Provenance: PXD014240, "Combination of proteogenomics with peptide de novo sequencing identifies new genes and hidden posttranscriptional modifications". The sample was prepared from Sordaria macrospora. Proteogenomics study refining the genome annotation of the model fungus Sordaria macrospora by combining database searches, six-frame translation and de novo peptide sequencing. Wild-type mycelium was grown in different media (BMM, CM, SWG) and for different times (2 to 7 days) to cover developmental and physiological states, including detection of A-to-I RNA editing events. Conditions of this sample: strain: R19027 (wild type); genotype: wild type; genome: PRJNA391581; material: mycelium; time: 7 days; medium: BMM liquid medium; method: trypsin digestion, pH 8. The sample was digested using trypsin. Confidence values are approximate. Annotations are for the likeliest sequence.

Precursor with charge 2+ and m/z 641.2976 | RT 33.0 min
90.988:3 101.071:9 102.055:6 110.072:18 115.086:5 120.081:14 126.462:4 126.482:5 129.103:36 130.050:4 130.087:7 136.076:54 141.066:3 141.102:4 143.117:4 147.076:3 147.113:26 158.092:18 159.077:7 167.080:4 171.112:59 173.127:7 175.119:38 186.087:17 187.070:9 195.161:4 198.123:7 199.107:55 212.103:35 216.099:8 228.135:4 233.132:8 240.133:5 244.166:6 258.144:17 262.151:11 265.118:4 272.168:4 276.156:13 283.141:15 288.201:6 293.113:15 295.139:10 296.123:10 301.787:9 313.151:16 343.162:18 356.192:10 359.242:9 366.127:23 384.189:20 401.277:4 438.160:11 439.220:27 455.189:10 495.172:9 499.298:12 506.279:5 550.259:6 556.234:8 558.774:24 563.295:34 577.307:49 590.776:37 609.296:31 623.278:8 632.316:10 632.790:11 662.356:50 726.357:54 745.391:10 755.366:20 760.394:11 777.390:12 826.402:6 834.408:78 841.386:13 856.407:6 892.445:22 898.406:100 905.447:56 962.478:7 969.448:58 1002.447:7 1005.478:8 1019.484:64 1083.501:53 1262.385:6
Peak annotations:
* 175.119 = y1
* 288.201 = y2
* 359.242 = y3
* 506.279 = y4
* 563.295 = y5
* 726.357 = y6
* 841.386 = y7
* 898.406 = y8
* 969.448 = y9
* 1083.501 = y10
* 590.776 = y11^2
* 199.107 = b2
* 313.151 = b3
* 384.189 = b4
* 556.234 = b6
* 158.092 = y1-17
* 499.298 = y5-64
* 777.390 = y7-64
* 834.408 = y8-64
* 905.447 = y9-64
* 1019.484 = y10-64
* 558.774 = y11-64^2
* 295.139 = b3-18
* 296.123 = b3-17
* 171.112 = a2
* 356.192 = a4
* 609.296 = p-64^2
* 632.790 = p-17^2
* 186.087 = internal NA
* 212.103 = internal PN
* 283.141 = internal PNA
* 455.189 = internal PNAGD
* 136.076 = Imm-Y
Likeliest peptide: TPNAGDYGM(ox)ALR (firm)
Theoretical neutral mass: 1280.5819 Da | Backbone bonds with an ion: 11 of 11 | Protein's organism: Sordaria macrospora | Neutral mass: 1280.581 Da | Order not fixed by the main ion series: none